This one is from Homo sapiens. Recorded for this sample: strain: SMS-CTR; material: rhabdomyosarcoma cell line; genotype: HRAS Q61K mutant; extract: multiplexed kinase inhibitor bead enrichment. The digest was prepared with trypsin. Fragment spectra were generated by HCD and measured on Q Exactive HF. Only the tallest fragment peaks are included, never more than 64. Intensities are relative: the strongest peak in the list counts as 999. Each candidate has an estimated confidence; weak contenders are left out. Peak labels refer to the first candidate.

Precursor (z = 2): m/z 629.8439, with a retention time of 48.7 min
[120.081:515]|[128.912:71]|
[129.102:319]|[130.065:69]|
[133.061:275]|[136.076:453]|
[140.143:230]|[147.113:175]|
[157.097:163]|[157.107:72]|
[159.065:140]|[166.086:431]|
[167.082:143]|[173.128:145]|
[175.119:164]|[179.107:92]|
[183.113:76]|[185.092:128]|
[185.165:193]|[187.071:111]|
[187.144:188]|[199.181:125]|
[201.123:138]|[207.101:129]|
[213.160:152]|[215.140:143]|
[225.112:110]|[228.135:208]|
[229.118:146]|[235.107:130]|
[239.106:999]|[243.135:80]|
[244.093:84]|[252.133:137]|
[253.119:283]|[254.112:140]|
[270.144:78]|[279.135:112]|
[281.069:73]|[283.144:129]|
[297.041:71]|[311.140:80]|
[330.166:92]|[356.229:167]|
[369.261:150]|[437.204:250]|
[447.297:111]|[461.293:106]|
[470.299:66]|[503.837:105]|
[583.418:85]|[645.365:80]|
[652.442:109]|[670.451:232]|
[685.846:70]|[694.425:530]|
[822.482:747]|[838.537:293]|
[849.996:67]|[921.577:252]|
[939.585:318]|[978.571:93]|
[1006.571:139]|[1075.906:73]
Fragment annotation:
y1+: 166.086
y2+: 253.119
y4+: 437.204
b2+: 213.160
b3+: 369.261
b6+: 694.425
b7+: 822.482
b9+: 1006.571
y2-H2O+: 235.107
a2+: 185.165
a9+: 978.571
imm(F): 120.081
Putative peptide: VIRPLDQPSSF
Certainty: 99%
Modifications: none
Chemical formula: C57H91N15O17
Calculated mass: 1257.6717 Da
Intensity explained: 31%
Backbone bonds with an ion: 6 of 10
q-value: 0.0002
Measured neutral mass: 1257.673 Da
Order not fixed by the main ion series: V1-I2, P4-D6, P8-S9